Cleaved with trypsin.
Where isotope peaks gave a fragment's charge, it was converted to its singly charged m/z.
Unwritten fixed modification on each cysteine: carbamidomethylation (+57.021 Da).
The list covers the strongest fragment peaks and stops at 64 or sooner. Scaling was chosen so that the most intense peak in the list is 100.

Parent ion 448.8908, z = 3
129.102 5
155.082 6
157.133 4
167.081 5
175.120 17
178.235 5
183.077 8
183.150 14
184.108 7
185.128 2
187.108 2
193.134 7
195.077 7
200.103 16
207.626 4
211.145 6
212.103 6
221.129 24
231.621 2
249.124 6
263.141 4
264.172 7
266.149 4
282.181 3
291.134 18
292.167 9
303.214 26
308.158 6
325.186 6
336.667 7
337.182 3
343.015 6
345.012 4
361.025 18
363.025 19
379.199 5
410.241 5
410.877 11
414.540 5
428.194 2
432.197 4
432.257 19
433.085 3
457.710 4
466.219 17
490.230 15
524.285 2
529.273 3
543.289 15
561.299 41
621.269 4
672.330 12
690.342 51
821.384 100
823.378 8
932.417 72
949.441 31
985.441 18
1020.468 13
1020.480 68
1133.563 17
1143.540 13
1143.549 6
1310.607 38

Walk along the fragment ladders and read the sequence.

Precursor m/z 448.8908 at 3+ works out to 1343.651 Da neutral mass.

From the C-terminus, the y series, with water plus one proton (19.018) as its origin:
y1 175.120: +156.102 = R
y2 303.214: +128.094 = K
y3 432.257: +129.043 = E
y4 561.299: +129.042 = E
y5 690.342: +129.043 = E
y6 821.384: +131.042 = M
y7 949.441: +128.057 = Q
y8 1020.480: +71.039 = A
y9 1133.563: +113.083 = L/I
From the end of the y ladder to the whole peptide (MH+): 211.09 = possibly N + P

Stepping through the b ions from the N-terminus, beginning from a proton (1.007):
b2 212.103: +211.096 = possibly N + P
b3 325.186: +113.083 = L/I
b5 524.285: +199.099 = possibly A + Q

The steps fix [gap 211.096]LAQMEEEKR, where a mass stands for residues that they leave open. I and L are not distinguished.

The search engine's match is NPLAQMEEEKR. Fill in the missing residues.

NP accounts for the 211.096 gap (calc. 211.096).
Its calculated mass is 1343.650 Da, and the precursor gives 1343.651.

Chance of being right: 0.99
Fragment annotation: y1 = 175.120 | y2 = 303.214 | y3 = 432.257 | y4 = 561.299 | y5 = 690.342 | y6 = 821.384 | y7 = 949.441 | y8 = 1020.480 | y9 = 1133.563 | y10^3 = 410.877 | b2 = 212.103 | b3 = 325.186 | b5 = 524.285 | y3-H2O^2 = 207.626 | y4-H2O = 543.289 | y5-H2O = 672.330 | y5-H2O^2 = 336.667 | y7-NH3 = 932.417 | y7-H2O^2 = 466.219 | b2-NH3 = 195.077 | b3-NH3 = 308.158 | b4-NH3 = 379.199 | a2 = 184.108 | LA-CO internal = 157.133 | PL-CO internal = 183.150 | LA internal = 185.128 | AQ internal = 200.103 | PL internal = 211.145 | PLA internal = 282.181 | PLAQ internal = 410.241